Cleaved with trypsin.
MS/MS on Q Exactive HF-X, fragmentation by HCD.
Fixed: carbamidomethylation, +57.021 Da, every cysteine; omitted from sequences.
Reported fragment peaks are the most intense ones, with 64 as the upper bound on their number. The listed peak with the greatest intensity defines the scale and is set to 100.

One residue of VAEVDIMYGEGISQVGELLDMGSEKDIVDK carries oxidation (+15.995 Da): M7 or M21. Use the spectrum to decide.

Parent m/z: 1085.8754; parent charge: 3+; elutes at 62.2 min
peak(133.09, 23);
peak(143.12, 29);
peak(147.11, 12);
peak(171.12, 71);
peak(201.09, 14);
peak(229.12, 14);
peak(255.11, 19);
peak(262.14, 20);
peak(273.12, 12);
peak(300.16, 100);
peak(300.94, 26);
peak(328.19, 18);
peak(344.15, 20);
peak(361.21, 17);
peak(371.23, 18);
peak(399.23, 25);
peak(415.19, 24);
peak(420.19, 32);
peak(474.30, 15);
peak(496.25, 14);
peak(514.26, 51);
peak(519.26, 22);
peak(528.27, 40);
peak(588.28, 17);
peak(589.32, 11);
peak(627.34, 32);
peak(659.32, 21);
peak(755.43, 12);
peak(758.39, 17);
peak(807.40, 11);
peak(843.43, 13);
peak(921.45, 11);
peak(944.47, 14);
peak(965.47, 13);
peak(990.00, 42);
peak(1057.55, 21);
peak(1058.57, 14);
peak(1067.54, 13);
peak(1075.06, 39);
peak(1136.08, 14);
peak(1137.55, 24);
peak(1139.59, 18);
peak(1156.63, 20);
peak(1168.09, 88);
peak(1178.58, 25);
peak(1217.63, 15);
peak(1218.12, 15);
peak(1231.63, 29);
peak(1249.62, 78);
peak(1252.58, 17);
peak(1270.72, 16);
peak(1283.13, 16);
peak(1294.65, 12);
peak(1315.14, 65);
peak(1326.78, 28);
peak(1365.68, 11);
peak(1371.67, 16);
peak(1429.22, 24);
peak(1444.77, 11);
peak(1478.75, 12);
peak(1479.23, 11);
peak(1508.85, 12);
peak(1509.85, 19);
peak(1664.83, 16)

Ion evidence (y18++ at 990.00, y22++ at 1168.09 and y23++ at 1249.62) fits M21, not M7. Modified at M21: VAEVDIMYGEGISQVGELLDM[Oxidation]GSEKDIVDK.

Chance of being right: 99%
Peak annotations: [(147.11, "y1 +K"), (262.14, "y2 +D"), (361.21, "y3 +V"), (474.30, "y4 +I"), (589.32, "y5 +D"), (1137.55, "y10"), (1252.58, "y11 +D"), (1365.68, "y12 +L"), (1478.75, "y13 +L"), (1664.83, "y15 +GE"), (990.00, "y18++ +SQV"), (1075.06, "y20++ +GI"), (1139.59, "y21++ +E"), (1168.09, "y22++ +G"), (1249.62, "y23++ +Y"), (1315.14, "y24++ +M"), (1371.67, "y25++ +I"), (1429.22, "y26++ +D"), (171.12, "b2 +VA"), (300.16, "b3 +E"), (399.23, "b4 +V"), (514.26, "b5 +D"), (627.34, "b6 +I"), (758.39, "b7 +M"), (921.45, "b8 +Y"), (1136.08, "y22-CH4SO++"), (1283.13, "y24-CH4SO++"), (496.25, "b5-H2O"), (143.12, "a2"), (371.23, "a4"), (201.09, "int AE"), (229.12, "int EV"), (328.19, "int VDI"), (344.15, "int EVD"), (415.19, "int AEVD")]
Likely co-fragmented peptide: IESTDDPAAIVLTGITEHMR, charge 2, m/z 1085.06; its peaks: y7 843.43, y8 944.47, y9 1057.55, y10 1156.63, y14 1508.85